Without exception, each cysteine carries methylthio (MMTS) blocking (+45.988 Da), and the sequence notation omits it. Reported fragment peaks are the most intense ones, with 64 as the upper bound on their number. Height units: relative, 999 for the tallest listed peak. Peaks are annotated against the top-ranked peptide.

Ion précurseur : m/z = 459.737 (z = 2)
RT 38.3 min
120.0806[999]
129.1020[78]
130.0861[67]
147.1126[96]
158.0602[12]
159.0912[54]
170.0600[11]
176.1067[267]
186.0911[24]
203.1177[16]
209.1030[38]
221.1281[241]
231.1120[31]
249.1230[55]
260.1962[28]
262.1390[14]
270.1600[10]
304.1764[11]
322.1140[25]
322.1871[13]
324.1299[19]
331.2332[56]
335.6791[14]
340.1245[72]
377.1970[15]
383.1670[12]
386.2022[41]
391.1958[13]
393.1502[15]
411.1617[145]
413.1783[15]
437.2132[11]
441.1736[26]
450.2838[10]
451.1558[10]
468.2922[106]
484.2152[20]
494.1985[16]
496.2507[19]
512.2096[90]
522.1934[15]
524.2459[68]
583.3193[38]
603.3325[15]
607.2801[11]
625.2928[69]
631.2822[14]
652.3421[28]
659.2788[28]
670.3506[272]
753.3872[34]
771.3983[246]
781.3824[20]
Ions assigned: 147.1126 (y1 +K); 260.1962 (y2 +L); 331.2332 (y3 +A); 468.2922 (y4 +H); 583.3193 (y5 +D); 670.3506 (y6 +S); 335.6791 (y6²⁺); 771.3983 (y7 +T); 386.2022 (y7²⁺); 249.1230 (b2 +FT); 659.2788 (b6); 129.1020 (y1-H2O); 130.0861 (y1-NH3); 450.2838 (y4-H2O); 652.3421 (y6-H2O); 753.3872 (y7-H2O); 377.1970 (y7-H2O²⁺); 231.1120 (b2-H2O); 221.1281 (a2); 631.2822 (a6); 209.1030 (int HA); 322.1140 (int SDH-H2O); 322.1871 (int HAL); 324.1299 (int DHA); 340.1245 (int SDH); 411.1617 (int SDHA); 437.2132 (int DHAL); 441.1736 (int TSDH); 120.0806 (imm F)
Call: FTSDHALK
Chance of being right: 99%
PTMs: none
Monoisotopic mass: 917.4607 Da
Intensity explained: 77%
Taxon: Marchantia polymorpha
Precursor neutral mass: 917.459 Da
Specificity: one end was not made by the enzyme
Residues the ladder does not order: none

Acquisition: In terms of species, the sample is from Marchantia polymorpha. Protease: trypsin. These are HCD spectra acquired on Orbitrap Exploris 480.